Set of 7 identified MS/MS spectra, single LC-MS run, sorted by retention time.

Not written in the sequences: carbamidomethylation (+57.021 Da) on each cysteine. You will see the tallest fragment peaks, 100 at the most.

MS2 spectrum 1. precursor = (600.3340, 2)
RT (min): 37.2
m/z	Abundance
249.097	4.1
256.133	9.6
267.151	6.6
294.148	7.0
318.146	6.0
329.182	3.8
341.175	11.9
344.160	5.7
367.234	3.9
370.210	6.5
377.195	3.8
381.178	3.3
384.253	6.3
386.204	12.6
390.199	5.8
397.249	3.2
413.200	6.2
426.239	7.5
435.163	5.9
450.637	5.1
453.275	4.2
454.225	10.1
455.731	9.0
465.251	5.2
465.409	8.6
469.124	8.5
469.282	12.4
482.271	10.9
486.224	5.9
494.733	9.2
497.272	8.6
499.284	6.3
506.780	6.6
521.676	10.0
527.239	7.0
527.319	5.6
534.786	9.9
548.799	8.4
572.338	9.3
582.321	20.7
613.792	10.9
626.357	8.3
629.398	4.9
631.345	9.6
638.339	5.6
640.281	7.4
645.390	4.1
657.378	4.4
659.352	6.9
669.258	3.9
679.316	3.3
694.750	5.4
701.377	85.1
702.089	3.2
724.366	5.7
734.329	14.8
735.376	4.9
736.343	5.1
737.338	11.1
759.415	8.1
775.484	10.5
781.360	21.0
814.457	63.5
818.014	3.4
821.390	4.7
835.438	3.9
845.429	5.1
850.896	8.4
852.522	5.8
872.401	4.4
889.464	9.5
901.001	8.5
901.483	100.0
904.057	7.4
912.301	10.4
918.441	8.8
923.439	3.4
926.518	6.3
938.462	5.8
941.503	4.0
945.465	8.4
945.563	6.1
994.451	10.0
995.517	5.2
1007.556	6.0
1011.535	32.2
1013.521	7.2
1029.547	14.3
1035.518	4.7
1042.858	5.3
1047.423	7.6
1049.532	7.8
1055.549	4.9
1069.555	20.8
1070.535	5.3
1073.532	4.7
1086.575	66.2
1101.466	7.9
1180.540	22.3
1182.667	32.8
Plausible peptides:
1. LGQSLTPLGGEK 99%
Mods: none
Calculated mass: 1198.6558 Da
Precursor mass error: -1.9 ppm
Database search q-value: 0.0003
Peak annotations: 329.18 is internal QSL, 386.20 is b4, 390.20 is y4, 454.23 is internal PLGGE, 499.28 is b5, 534.79 is y11-H2O 2+, 582.32 is b6-H2O, 701.38 is y7, 814.46 is y8, 901.48 is y9, 1011.54 is y10-H2O, 1029.55 is y10, 1069.56 is y11-NH3, 1086.58 is y11

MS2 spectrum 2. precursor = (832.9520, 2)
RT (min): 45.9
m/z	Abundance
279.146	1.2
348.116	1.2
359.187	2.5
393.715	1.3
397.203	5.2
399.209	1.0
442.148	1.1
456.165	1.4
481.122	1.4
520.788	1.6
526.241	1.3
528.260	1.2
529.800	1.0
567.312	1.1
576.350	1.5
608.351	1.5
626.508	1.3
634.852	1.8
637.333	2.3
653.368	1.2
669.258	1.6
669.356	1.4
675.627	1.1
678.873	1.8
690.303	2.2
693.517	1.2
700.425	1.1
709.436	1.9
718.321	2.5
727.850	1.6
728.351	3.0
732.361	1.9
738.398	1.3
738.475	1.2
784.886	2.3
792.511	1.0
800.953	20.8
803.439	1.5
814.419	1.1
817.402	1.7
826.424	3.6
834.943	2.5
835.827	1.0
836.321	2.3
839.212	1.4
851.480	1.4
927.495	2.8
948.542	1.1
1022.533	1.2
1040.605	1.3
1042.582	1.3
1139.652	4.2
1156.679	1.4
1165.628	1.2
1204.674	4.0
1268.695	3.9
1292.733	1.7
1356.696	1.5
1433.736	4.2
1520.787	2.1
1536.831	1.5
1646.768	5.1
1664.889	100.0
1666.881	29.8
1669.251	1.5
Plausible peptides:
1. VRVM[Oxidation]TNPLLVESYK 90%
Mods: oxidation on M4
Calculated mass: 1663.8967 Da
Precursor mass error: -4.4 ppm
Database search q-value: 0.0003
Peak annotations: 397.20 is y3, 526.24 is y4, 634.85 is b11 2+, 653.37 is b6-CH4SO, 669.36 is b12-H2O 2+, 738.40 is y6, 800.95 is precursor-CH4SO 2+, 814.42 is b7, 851.48 is y7, 927.50 is b8, 948.54 is y8, 1139.65 is b10, 1268.70 is b11, 1664.89 is precursor

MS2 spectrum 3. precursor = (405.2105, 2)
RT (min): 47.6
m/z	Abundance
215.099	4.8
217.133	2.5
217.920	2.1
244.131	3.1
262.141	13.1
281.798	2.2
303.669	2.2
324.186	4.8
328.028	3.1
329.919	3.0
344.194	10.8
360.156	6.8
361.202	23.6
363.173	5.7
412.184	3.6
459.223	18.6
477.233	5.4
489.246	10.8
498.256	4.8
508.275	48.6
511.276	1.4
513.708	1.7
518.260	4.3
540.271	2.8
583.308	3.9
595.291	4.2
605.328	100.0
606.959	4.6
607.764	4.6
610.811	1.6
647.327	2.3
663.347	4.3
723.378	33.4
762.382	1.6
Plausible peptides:
1. GFPFVDK 98%
Mods: none
Calculated mass: 808.4119 Da
Precursor mass error: -6.8 ppm
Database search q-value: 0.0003
Peak annotations: 244.13 is y2-H2O, 262.14 is y2, 344.19 is internal PFV, 361.20 is y3, 459.22 is internal PFVD, 508.28 is y4, 605.33 is y5

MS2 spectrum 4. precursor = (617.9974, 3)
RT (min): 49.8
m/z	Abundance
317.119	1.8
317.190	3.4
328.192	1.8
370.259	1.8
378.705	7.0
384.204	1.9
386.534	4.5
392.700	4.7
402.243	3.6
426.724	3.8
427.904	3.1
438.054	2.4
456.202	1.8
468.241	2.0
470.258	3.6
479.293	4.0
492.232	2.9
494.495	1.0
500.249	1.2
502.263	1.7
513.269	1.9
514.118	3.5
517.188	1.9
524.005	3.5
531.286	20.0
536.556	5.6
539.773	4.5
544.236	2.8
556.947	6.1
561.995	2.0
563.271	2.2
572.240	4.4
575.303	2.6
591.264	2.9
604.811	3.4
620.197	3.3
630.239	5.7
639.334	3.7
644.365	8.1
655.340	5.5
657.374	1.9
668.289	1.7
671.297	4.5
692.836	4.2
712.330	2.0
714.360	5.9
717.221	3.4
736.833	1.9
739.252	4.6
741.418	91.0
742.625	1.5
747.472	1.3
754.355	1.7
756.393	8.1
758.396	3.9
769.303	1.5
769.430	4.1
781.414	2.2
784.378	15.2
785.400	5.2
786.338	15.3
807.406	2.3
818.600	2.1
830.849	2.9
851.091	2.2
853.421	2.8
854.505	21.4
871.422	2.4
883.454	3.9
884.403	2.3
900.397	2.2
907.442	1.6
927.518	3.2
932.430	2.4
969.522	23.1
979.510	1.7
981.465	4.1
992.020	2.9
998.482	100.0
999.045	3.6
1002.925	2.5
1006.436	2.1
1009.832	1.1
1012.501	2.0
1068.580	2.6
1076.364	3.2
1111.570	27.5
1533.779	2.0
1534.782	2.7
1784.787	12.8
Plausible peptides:
1. VIRDGNEVDIPIEQVR 99%
Mods: none
Calculated mass: 1850.9850 Da
Precursor mass error: -7.9 ppm
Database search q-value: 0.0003
Peak annotations: 392.70 is b7 2+, 402.24 is y3, 468.24 is internal PIEQ, 470.26 is internal IEQV, 513.27 is y4-H2O, 531.29 is y4, 604.81 is b11 2+, 644.37 is y5, 655.34 is b6, 741.42 is y6, 756.39 is a7, 784.38 is b7, 854.51 is y7, 883.45 is b8, 969.52 is y8, 981.47 is b9-NH3, 998.48 is b9, 1068.58 is y9, 1111.57 is b10

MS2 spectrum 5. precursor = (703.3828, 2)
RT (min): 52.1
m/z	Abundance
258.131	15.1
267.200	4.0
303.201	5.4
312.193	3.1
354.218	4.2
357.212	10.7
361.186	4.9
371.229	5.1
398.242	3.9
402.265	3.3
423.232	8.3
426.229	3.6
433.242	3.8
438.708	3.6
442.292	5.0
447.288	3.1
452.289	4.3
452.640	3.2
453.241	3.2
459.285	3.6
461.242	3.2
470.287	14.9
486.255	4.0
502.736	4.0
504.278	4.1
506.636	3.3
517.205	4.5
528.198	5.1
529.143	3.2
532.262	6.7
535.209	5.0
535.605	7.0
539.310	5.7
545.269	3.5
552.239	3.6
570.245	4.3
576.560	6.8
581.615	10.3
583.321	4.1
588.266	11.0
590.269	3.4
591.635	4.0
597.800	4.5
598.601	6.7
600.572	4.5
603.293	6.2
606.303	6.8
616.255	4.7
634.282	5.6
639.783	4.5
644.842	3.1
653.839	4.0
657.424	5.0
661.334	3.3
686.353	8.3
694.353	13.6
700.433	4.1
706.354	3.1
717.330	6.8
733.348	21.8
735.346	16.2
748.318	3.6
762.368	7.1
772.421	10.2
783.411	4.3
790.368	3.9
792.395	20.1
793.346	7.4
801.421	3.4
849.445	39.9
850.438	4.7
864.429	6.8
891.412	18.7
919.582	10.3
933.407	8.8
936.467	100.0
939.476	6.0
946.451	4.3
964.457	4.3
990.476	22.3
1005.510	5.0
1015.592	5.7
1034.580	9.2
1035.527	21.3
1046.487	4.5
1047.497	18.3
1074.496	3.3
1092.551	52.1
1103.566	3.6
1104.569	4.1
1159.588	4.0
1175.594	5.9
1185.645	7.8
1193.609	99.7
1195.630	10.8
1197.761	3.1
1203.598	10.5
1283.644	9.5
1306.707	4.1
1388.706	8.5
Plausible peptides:
1. VITGVSGGEFGVVGK 99%
Mods: none
Calculated mass: 1404.7613 Da
Precursor mass error: -7.3 ppm
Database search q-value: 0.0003
Peak annotations: 303.20 is y3, 371.23 is b4, 402.27 is y4, 452.29 is b5-H2O, 459.29 is y5, 470.29 is b5, 539.31 is b6-H2O, 644.84 is y14-H2O 2+, 653.84 is y14 2+, 849.45 is y9, 936.47 is y10, 1035.53 is y11, 1092.55 is y12, 1103.57 is b12, 1104.57 is b12 M+1, 1175.59 is y13-H2O, 1193.61 is y13, 1306.71 is y14

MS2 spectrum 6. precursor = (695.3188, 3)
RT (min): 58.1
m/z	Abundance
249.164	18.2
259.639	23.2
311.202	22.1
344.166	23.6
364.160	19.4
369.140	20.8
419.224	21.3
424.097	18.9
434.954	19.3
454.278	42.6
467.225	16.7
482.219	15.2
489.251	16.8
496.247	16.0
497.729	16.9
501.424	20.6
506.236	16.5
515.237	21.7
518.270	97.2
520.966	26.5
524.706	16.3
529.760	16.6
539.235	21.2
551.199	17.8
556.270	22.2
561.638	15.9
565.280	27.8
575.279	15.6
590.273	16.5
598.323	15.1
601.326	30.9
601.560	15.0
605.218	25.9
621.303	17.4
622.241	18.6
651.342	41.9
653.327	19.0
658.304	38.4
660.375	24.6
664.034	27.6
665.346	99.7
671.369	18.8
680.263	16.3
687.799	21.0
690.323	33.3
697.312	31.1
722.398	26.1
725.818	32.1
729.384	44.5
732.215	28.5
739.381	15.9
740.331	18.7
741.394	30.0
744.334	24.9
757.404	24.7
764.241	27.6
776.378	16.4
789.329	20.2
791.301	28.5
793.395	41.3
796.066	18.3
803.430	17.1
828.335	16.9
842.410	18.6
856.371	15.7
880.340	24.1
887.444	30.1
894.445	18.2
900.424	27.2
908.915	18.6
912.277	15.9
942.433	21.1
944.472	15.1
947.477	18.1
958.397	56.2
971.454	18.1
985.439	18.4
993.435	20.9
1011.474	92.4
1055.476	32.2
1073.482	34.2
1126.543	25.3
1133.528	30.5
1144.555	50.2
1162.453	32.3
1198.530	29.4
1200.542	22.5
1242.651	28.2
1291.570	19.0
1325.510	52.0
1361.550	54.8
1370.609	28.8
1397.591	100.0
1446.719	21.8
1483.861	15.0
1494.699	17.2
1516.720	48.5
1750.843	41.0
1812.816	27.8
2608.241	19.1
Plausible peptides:
1. ASITNSIAEGEAM[Oxidation]QFPVM[Oxidation]R 90%
Mods: oxidation on M13 and oxidation on M18
Calculated mass: 2082.9714 Da
Precursor mass error: -17.7 ppm
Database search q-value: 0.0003
Peak annotations: 259.64 is y4 2+, 497.73 is y8-NH3 2+, 506.24 is y8 2+, 518.27 is y4, 556.27 is b6-H2O, 590.27 is y10-H2O 2+, 665.35 is y5, 776.38 is y6-NH3, 793.40 is y6, 856.37 is y15 2+, 887.44 is b9, 944.47 is b10, 1011.47 is y8, 1055.48 is b11-H2O, 1073.48 is b11, 1126.54 is b12-H2O, 1133.53 is y10-CH4SO, 1144.56 is b12, 1291.57 is b13, 1397.59 is y12, 1812.82 is y16

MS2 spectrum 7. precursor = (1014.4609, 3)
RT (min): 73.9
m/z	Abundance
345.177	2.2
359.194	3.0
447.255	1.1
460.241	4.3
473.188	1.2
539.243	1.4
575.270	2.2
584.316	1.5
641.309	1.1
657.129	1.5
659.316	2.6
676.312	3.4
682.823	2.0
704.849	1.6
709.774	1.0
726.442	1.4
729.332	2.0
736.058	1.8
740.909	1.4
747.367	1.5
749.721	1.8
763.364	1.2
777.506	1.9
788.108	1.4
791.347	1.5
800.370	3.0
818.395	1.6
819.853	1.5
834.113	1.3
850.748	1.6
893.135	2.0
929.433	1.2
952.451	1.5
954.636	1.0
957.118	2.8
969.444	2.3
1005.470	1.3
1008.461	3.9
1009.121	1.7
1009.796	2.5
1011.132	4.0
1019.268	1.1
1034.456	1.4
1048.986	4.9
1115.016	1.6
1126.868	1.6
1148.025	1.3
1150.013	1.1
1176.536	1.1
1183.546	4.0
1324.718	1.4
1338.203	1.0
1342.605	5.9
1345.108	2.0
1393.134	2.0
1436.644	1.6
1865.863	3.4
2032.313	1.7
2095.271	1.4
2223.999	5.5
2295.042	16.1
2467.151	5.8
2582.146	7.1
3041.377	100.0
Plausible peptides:
1. TASVTDTAAESAADAADSLSDSAKETVEEAK 90%
Mods: none
Calculated mass: 3040.3844 Da
Precursor mass error: -7.7 ppm
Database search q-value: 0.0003
Peak annotations: 359.19 is b4, 460.24 is b5, 575.27 is b6, 659.32 is y6-NH3, 676.31 is b7, 729.33 is b8-H2O, 747.37 is y14 2+, 800.37 is b9-H2O, 818.40 is b9, 929.43 is b10-H2O, 1008.46 is precursor-H2O 3+, 1034.46 is b11, 1148.03 is y23 2+, 1176.54 is b13, 1183.55 is b25 2+, 1865.86 is y18, 2224.00 is y22, 2295.04 is y23, 2467.15 is y25, 2582.15 is y26, 3041.38 is precursor

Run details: Digested with trypsin. Source instrument: timsTOF Pro.